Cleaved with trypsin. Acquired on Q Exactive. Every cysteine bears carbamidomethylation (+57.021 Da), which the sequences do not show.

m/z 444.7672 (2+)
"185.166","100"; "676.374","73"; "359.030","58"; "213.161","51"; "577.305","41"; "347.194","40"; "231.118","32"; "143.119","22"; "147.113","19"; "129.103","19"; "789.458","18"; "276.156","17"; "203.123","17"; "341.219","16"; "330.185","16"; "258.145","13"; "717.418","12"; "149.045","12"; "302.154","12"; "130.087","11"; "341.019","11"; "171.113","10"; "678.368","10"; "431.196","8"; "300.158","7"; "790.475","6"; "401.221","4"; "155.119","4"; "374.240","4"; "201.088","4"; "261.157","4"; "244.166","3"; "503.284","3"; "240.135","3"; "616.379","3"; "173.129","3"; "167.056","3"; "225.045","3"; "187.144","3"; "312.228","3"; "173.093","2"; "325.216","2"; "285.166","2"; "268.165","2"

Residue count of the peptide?
Residue count: 8.

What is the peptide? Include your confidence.
1. VLVMVAEK | 99%

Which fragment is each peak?
129.10 y1-H2O; 130.09 y1-NH3; 143.12 int(VA-CO); 147.11 y1; 171.11 int(VA); 173.09 int(AE-CO); 185.17 a2; 201.09 int(AE); 203.12 int(VM-CO); 213.16 b2; 231.12 int(VM); 258.15 y2-H2O; 276.16 y2; 300.16 int(VAE); 302.15 int(MVA); 312.23 b3; 330.19 int(VMV); 347.19 y3; 401.22 int(VMVA); 431.20 int(MVAE); 577.31 y5; 676.37 y6; 789.46 y7